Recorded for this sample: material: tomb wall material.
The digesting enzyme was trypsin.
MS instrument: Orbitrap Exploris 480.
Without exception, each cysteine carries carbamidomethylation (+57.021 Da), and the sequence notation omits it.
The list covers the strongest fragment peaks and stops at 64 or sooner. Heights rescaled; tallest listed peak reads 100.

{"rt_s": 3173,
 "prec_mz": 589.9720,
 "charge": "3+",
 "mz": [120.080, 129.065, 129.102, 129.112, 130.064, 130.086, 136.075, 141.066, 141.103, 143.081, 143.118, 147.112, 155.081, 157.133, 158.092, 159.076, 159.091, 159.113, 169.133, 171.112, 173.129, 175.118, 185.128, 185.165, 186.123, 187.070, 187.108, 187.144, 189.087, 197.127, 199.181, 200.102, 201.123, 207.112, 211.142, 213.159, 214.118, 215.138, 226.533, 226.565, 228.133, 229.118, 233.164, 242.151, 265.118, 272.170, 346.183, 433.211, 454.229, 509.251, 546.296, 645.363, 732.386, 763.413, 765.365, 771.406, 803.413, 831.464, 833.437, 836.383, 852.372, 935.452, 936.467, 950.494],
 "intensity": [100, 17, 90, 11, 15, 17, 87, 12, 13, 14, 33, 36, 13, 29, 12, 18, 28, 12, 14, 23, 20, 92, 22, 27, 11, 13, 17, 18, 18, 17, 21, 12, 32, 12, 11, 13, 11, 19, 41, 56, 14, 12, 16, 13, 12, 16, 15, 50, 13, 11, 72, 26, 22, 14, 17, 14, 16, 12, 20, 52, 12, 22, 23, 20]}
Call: AVNDHDLAVTSVLSGNR
ID confidence: 99%
PTMs: none
Chemical formula: C73H122N24O27
Theoretical neutral mass: 1766.8911 Da
Measured neutral mass: 1766.894 Da
Order not shown by the fragments: A1-V2, N3-A8, G15-N16
Peaks accounted for: {"y1": 175.118, "y3": 346.183, "y4": 433.211, "y5": 546.296, "y6": 645.363, "y7": 732.386, "y8": 833.437, "b2": 171.112, "b8": 836.383, "b9": 935.452, "y1-NH3": 158.092, "a2": 143.118, "imm(R)": 129.112}